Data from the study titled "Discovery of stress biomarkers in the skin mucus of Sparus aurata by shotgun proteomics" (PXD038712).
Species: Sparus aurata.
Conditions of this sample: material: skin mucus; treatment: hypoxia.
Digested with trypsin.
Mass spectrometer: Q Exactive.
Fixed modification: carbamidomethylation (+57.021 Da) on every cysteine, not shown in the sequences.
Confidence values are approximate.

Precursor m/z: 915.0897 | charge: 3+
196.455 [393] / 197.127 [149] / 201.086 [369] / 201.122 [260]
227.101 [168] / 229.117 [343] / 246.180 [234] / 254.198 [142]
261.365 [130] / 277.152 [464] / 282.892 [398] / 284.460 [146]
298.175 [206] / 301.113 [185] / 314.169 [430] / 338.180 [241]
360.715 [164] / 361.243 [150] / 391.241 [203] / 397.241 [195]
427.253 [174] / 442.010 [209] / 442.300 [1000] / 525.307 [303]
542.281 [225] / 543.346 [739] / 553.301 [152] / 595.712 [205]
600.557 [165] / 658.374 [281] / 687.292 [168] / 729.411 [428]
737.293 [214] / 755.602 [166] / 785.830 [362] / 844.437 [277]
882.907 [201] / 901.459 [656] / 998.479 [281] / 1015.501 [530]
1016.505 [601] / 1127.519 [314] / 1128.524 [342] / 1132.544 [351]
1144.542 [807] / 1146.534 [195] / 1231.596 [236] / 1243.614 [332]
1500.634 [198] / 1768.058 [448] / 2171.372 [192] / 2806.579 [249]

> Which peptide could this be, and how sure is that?
LAELDANGETNGDAEVENGDADTPVVK
Confidence in the match: 0.99
Close rivals: none

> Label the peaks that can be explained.
int(PV) 197.127; int(AE) 201.086; int(LD-CO) 201.122; int(LD) 229.117; y(2) 246.180; int(TPV) 298.175; int(DAN) 301.113; b(3) 314.169; int(TPVV) 397.241; b(4) 427.253; y(4) 442.300; b(5) 542.281; y(5) 543.346; y(6) 658.374; y(7) 729.411; y(8) 844.437; y(9) 901.459; y(10)-NH3 998.479; y(10) 1015.501; y(10) iso1 1016.505; y(11)-NH3 1127.519; y(11)-NH3 iso1 1128.524; y(11) 1144.542; y(12) 1243.614; b(15) 1500.634

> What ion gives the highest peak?
m/z 442.300 is y(4): the last 4 residues (PVVK), charge 1+.

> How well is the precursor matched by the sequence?
Error in ppm: +0.2 (calculated m/z 915.0895).